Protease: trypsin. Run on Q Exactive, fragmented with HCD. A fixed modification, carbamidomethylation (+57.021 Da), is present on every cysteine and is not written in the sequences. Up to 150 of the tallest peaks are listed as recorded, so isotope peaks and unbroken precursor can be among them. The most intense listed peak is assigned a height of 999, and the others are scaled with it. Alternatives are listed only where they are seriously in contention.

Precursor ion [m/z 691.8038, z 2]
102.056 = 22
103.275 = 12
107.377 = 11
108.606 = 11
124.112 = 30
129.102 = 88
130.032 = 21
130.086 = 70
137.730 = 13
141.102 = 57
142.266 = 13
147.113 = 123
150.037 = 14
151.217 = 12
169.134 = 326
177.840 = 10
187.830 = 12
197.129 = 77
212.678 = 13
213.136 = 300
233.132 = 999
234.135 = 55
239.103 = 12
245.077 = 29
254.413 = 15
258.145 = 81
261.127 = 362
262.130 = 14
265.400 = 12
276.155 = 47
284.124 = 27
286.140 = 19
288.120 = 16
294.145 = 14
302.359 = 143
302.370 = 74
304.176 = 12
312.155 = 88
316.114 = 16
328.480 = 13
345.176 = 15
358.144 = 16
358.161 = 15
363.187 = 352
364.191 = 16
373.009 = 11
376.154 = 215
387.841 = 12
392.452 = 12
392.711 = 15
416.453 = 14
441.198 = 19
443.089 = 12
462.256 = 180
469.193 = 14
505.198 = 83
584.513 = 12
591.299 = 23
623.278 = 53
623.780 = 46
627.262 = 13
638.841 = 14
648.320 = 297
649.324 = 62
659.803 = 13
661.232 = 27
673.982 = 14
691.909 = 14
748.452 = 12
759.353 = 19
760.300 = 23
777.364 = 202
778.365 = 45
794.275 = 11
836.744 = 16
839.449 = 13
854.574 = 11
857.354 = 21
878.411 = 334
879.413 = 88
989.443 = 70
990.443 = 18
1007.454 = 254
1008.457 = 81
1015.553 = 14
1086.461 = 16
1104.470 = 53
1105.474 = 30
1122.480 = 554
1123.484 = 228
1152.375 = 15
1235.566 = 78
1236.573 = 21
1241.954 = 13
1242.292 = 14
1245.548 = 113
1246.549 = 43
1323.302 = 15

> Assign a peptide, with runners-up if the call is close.
M[Oxidation]LDETEGEVSEK
Est. probability: 0.99
Could also be: none

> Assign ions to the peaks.
102.056 → E immonium
129.102 → y1-H2O
130.086 → y1-NH3
147.113 → y1
197.129 → b2-CH4SO
233.132 → a2
234.135 → a2 isotope
245.077 → int DE
258.145 → y2-H2O
261.127 → b2
262.130 → b2 isotope
276.155 → y2
286.140 → int GEV
288.120 → int TEG
312.155 → b3-CH4SO
316.114 → int EGE
345.176 → y3-H2O
358.144 → b3-H2O
358.161 → int LDE
363.187 → y3
364.191 → y3 isotope
376.154 → b3
441.198 → b4-CH4SO
462.256 → y4
505.198 → b4
591.299 → y5
648.320 → y6
649.324 → y6 isotope
659.803 → parent-CH4SO^2
759.353 → y7-H2O
777.364 → y7
778.365 → y7 isotope
857.354 → b8-CH4SO
878.411 → y8
879.413 → y8 isotope
989.443 → y9-H2O
990.443 → y9-H2O isotope
1007.454 → y9
1008.457 → y9 isotope
1104.470 → y10-H2O
1105.474 → y10-H2O isotope
1122.480 → y10
1123.484 → y10 isotope
1235.566 → y11
1236.573 → y11 isotope

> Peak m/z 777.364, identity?
What appears at m/z 777.364 is y7, namely the last 7 residues (EGEVSEK), charge 1+.

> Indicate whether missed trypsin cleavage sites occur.
No missed cleavages.